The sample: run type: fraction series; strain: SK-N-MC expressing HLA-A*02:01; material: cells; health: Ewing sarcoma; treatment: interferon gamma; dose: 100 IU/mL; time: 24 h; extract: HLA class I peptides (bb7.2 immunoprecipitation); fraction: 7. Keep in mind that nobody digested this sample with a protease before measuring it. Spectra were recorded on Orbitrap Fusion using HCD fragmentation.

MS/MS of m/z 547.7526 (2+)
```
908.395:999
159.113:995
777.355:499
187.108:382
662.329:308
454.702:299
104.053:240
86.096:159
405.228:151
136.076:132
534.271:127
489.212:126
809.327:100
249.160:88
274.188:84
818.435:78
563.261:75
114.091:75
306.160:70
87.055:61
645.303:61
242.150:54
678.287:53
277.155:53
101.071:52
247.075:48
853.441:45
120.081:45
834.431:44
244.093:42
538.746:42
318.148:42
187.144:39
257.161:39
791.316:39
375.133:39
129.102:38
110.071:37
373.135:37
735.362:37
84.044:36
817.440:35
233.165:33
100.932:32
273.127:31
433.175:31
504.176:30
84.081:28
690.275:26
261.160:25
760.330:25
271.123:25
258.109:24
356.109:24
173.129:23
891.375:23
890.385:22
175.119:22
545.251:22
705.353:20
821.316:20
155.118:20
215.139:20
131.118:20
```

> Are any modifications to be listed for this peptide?
No, there is none to report.

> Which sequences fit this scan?
SVMDQEMRV
ID confidence: 0.99

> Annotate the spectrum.
84.044 -> imm. E-H2O, 101.071 -> imm. Q, 104.053 -> imm. M, 159.113 -> a2, 187.108 -> b2, 244.093 -> internal-DQ, 247.075 -> internal-MD, 257.161 -> y2-NH3, 258.109 -> internal-QE, 274.188 -> y2, 318.148 -> b3, 373.135 -> internal-DQE, 375.133 -> internal-MDQ, 405.228 -> y3, 433.175 -> b4, 454.702 -> y7++, 489.212 -> b8++, 504.176 -> internal-MDQE, 534.271 -> y4, 538.746 -> precursor-H2O++, 545.251 -> internal-QEMR, 645.303 -> y5-NH3, 662.329 -> y5, 690.275 -> b6, 760.330 -> y6-NH3, 777.355 -> y6, 821.316 -> b7, 890.385 -> y7-H2O, 891.375 -> y7-NH3, 908.395 -> y7

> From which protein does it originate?
Mitotic spindle assembly checkpoint protein MAD1 (MAD1L1, Q9Y6D9), residues 172 to 180.